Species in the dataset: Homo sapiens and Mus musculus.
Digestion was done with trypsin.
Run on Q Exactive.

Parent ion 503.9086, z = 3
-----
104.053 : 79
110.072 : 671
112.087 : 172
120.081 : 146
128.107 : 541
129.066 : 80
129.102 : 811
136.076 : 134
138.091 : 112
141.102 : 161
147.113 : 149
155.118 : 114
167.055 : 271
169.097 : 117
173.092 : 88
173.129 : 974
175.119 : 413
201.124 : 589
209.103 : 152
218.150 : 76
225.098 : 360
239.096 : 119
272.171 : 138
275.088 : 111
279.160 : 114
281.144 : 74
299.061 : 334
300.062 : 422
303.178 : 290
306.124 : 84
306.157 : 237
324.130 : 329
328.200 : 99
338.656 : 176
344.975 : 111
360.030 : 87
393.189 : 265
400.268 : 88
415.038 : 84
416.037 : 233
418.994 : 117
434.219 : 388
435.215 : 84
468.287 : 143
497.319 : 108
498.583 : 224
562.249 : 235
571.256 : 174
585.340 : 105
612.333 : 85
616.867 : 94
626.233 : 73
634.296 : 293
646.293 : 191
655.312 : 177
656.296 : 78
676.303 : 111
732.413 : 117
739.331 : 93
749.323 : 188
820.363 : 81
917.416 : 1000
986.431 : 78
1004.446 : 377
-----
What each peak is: y9 at 917.416, a2 at 173.129, H immonium at 110.072, b2 at 201.124, y1 at 175.119, y4 at 434.219, y10 at 1004.446, int(HS) at 225.098, y6 at 634.296, y3 at 303.178, int(PAHS) at 393.189, int(PAH) at 306.157, y11-H2O^2+ at 562.249, y13-H2O^2+ at 646.293, y7 at 749.323, y11^2+ at 571.256, R-NH3 immonium at 112.087, int(PA-CO) at 141.102, y4-NH3^2+ at 209.103, int(PA) at 169.097, y8 at 820.363, int(GA) at 129.066, M immonium at 104.053, y10-H2O at 986.431
Best match: VTPAHSPADAEMGAR
Chance of being right: 99%
Formula: C62H100N20O22S
Calculated mass: 1508.7042 Da
Cleavages seen: 10 of 14
Protein's organism: Homo sapiens
Measured neutral mass: 1508.704 Da
Order not fixed by the main ion series: V1-T2, P3-A4, A10-E11, G13-A14